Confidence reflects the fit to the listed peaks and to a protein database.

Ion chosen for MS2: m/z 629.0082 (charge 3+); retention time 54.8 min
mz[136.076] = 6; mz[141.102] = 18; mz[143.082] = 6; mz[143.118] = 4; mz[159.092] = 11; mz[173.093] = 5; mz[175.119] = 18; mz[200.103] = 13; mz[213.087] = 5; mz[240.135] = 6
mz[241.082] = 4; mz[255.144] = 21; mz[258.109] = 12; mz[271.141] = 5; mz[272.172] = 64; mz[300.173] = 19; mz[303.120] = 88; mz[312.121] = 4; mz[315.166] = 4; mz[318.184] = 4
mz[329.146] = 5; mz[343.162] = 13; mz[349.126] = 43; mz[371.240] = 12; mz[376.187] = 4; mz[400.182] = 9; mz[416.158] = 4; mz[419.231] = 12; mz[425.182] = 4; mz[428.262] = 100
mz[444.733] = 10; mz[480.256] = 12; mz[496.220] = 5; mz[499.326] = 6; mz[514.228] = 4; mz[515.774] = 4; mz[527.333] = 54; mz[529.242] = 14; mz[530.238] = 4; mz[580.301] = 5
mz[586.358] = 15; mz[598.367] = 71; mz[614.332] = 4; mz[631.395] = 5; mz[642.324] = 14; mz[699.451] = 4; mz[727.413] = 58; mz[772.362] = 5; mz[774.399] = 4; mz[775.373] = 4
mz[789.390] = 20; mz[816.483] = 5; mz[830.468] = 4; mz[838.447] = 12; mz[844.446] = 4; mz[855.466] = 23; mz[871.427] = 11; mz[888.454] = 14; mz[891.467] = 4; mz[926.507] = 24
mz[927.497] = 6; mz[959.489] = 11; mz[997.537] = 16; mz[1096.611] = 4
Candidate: LWNDIFVAAQEAVGVPR (99%)
Molecular formula: C87H133N23O24; Error: +7.1 ppm; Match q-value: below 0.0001; Order taken from the database: L1-W2, N3-D4
Peak annotations: {"143.082": "internal-AA", "159.092": "W immonium", "175.119": "y1", "200.103": "internal-AQ", "255.144": "y2-NH3", "258.109": "internal-QE", "271.141": "internal-AAQ", "272.172": "y2", "300.173": "b2", "318.184": "internal-FVA", "329.146": "internal-AQE", "343.162": "internal-NDI", "371.240": "y3", "376.187": "internal-DIF", "400.182": "internal-AAQE", "416.158": "internal-WND", "419.231": "y8-H2O++", "428.262": "y4", "527.333": "y5", "529.242": "b4", "598.367": "y6", "614.332": "a5", "642.324": "b5", "727.413": "y7", "772.362": "b6-NH3", "789.390": "b6", "838.447": "y8-NH3", "855.466": "y8", "871.427": "b7-NH3", "888.454": "b7", "926.507": "y9", "959.489": "b8", "997.537": "y10", "1096.611": "y11"}

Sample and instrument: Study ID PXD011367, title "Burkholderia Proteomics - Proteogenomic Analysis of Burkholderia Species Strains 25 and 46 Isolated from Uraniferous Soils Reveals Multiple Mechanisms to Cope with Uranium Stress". Material from Burkholderia sp. H5.7(2011) was analysed. Sample conditions: strain: SRS-46; genome: SAMN08567954; material: cells; treatment: untreated (no uranium); dose: 0 µM uranium; time: 1 day; medium: 4 M medium with 0.04% yeast extract. Protease for the digest: trypsin. For these measurements the instrument was Q Exactive.